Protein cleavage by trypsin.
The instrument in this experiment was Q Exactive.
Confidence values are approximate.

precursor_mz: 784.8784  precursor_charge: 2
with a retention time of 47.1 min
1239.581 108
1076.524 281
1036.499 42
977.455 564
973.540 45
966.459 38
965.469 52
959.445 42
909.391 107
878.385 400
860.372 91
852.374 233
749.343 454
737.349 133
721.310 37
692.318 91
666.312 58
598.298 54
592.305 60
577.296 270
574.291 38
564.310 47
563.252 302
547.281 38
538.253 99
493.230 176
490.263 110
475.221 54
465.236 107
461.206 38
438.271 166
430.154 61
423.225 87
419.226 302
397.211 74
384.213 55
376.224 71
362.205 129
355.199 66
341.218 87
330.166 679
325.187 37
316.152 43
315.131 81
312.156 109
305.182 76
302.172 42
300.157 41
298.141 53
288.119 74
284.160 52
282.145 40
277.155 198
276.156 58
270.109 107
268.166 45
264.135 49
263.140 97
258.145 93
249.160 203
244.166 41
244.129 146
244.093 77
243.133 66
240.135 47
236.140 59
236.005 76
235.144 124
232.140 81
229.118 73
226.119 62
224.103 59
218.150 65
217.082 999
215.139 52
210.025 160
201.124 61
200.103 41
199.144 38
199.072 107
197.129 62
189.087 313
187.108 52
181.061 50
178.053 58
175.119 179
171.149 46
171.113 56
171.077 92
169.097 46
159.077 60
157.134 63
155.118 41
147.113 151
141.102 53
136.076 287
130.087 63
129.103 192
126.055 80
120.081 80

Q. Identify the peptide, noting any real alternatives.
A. SELYVVEGDSAGGSAK, very strong

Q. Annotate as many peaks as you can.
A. y1-H2O (129.10), y1-NH3 (130.09), imm(Y) (136.08), y1 (147.11), SA internal (159.08), VV-CO internal (171.15), a2 (189.09), b2-H2O (199.07), VV internal (199.14), y2-NH3 (201.12), EL-CO internal (215.14), b2 (217.08), y2 (218.15), VE internal (229.12), YV-CO internal (235.14), EL internal (243.13), LY-CO internal (249.16), YV internal (263.14), LY internal (277.16), a3 (302.17), y3 (305.18), b3-H2O (312.16), b3 (330.17), y4 (362.21), LYV internal (376.22), y5 (419.23), a4 (465.24), b4-H2O (475.22), y6 (490.26), b4 (493.23), b5-H2O (574.29), y7 (577.30), b5 (592.31), y8 (692.32), y9 (749.34), y10-H2O (860.37), y10 (878.39), y11-H2O (959.45), y11 (977.46), y12 (1076.52), y13 (1239.58)

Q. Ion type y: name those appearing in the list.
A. y1, y2, y3, y4, y5, y6, y7, y8, y9, y10, y11, y12 and y13.

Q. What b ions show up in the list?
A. b2, b3, b4 and b5.

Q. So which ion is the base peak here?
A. m/z 217.082: b2, the first 2 residues (SE), charge 1+.